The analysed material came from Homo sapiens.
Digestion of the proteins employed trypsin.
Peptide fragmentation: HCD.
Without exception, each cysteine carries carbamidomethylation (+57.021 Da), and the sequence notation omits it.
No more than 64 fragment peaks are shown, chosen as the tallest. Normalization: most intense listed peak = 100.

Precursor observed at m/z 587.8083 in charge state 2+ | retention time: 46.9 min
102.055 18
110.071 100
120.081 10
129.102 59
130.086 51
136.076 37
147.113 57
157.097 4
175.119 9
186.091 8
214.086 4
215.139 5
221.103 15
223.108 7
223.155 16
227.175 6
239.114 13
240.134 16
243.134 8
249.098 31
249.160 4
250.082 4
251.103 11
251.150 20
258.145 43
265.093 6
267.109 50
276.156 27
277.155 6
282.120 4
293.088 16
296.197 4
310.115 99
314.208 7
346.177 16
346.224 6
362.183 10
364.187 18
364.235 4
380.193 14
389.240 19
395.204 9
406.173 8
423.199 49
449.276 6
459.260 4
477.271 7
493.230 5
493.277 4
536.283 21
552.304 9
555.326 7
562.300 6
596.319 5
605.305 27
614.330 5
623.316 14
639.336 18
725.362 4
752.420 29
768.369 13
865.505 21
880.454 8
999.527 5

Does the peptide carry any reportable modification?
Yes, it is modified: carbamylation on the N-terminus.

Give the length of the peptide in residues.
9 amino acid residues.

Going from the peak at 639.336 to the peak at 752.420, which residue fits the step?
Taking the difference yields 113.084, in agreement with leucine or isoleucine (L/I), residue mass 113.084.

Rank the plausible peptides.
[+43.0058]-EHLLSYLEK [firm, 99%]

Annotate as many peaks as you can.
y1 147.11 | y2 276.16 | y3 389.24 | y4 552.30 | y5 639.34 | y6 752.42 | y7 865.51 | b2 310.12 | b3 423.20 | b4 536.28 | b5 623.32 | y1-H2O 129.10 | y1-NH3 130.09 | y2-H2O 258.15 | b5-H2O 605.31 | b6-H2O 768.37 | a2 282.12 | a3 395.20 | int LE-CO 215.14 | int SY-CO 223.11 | int HL-CO 223.16 | int LL 227.18 | int LE 243.13 | int YL-CO 249.16 | int SY 251.10 | int HL 251.15 | int YL 277.16 | int LLS-H2O 296.20 | int LLS 314.21 | int LSY-H2O 346.18 | int LSY 364.19 | int HLL 364.24 | int LLSY 477.27 | int SYLE 493.23 | E immonium 102.06 | H immonium 110.07 | Y immonium 136.08

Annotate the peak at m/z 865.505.
It is y7 at m/z 865.505: the last 7 residues (LLSYLEK), charge 1+.

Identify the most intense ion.
Assignment for m/z 110.071: H immonium, i.e. the immonium ion of histidine.

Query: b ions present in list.
b2, b3, b4 and b5.

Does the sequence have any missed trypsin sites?
Count: 0.